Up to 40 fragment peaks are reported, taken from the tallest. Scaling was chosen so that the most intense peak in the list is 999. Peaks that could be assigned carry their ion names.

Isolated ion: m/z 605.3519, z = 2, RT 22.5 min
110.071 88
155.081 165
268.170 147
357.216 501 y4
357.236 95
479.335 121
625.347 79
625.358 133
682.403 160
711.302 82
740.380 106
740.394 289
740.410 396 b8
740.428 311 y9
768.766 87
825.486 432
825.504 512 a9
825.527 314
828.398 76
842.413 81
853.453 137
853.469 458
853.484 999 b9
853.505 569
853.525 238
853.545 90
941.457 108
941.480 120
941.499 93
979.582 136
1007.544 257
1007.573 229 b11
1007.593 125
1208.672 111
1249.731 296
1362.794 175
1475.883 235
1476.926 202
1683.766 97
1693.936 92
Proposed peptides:
  LREAAAAGLPGLA, strong
Calculated monoisotopic mass: 1208.6877 Da; Intensity explained: 33%; Cleavages seen: 4 of 12; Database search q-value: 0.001; Taxon: Homo sapiens; Neutral mass: 1208.689 Da; Order not shown by the fragments: L1-A4, A5-G8, P10-G11, L12-A13

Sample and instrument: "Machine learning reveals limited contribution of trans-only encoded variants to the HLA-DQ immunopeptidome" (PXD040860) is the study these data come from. The sample derives from Homo sapiens. No protease step here; the peptides were measured undigested. Recorded on TripleTOF 5600.